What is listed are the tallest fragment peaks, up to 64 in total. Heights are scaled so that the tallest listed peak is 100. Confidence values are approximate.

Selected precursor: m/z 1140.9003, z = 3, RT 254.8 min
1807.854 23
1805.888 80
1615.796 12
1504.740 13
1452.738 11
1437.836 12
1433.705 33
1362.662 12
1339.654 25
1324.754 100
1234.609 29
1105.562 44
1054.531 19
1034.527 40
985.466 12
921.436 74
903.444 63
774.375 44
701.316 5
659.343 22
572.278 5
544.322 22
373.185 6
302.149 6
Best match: WLAQQAENLGVEIYPGFAAQEALFDDNGVVR 0.90
Modifications: none | Formula: C155H230N40O48 | Monoisotopic mass: 3419.6786 Da | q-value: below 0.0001 | Protein match: Electron transfer flavoprotein-ubiquinone oxidoreductase (PP_4203, Q88F95) | Protein positions: 129-159 | Taxon: Pseudomonas putida | Measured neutral mass: 3419.679 Da
Marked peaks:
1807.854 23 <none>
1805.888 80 <y17>
1615.796 12 <b14>
1504.740 13 <y14>
1452.738 11 <b13>
1437.836 12 <none>
1433.705 33 <y13>
1362.662 12 <y12>
1339.654 25 <b12>
1324.754 100 <none>
1234.609 29 <y11>
1105.562 44 <y10>
1054.531 19 <b9>
1034.527 40 <y9>
985.466 12 <none>
921.436 74 <y8>
903.444 63 <y17++>
774.375 44 <y7>
701.316 5 <none>
659.343 22 <y6>
572.278 5 <none>
544.322 22 <y5>
373.185 6 <internal PGFA>
302.149 6 <internal PGF>

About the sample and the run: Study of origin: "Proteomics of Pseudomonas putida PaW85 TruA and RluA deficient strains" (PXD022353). The origin of the sample is Pseudomonas putida KT2440. Sample details: strain: PaW85 (KT2440 isogenic); material: whole cells; genotype: truA deletion; medium: M9 glucose + casamino acids; time: mid-log phase. The protease here was trypsin. What were the spectra measured on? LTQ Orbitrap XL.